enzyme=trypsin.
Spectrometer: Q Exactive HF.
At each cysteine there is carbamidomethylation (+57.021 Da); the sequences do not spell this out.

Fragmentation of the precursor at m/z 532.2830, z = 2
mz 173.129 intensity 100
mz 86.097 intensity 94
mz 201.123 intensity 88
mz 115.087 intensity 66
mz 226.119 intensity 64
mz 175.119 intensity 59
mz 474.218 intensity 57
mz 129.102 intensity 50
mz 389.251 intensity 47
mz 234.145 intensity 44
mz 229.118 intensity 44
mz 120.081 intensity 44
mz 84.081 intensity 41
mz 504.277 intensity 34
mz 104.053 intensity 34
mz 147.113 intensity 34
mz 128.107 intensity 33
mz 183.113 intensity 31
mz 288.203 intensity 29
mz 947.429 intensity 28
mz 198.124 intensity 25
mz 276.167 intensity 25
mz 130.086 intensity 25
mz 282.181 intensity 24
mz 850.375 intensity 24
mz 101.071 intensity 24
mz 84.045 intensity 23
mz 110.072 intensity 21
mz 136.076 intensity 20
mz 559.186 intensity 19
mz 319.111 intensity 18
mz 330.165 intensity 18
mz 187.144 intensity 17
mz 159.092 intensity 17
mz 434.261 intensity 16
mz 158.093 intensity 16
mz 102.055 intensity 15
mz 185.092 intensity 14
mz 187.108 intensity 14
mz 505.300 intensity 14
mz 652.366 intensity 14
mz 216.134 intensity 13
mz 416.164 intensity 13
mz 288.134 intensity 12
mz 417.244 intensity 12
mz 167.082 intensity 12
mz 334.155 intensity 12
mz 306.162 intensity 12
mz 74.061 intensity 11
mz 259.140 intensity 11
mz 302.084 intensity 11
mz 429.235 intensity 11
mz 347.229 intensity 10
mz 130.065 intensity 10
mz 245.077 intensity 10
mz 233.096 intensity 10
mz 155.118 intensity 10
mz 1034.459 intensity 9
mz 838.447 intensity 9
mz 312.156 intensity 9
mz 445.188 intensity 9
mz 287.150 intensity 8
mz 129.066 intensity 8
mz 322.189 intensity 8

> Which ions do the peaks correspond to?
147.113 y1, 234.145 y2, 347.229 y3, 434.261 y4, 505.300 y5, 652.366 y6, 838.447 y7, 226.119 b2, 129.102 y1-H2O, 130.086 y1-NH3, 216.134 y2-H2O, 198.124 a2, 84.045 imm. Q-NH3, 84.081 imm. K-NH3, 86.097 imm. L/I, 101.071 imm. Q, 120.081 imm. F, 159.092 imm. W

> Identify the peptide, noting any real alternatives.
PQWFASISK
Confidence: near certain, 99%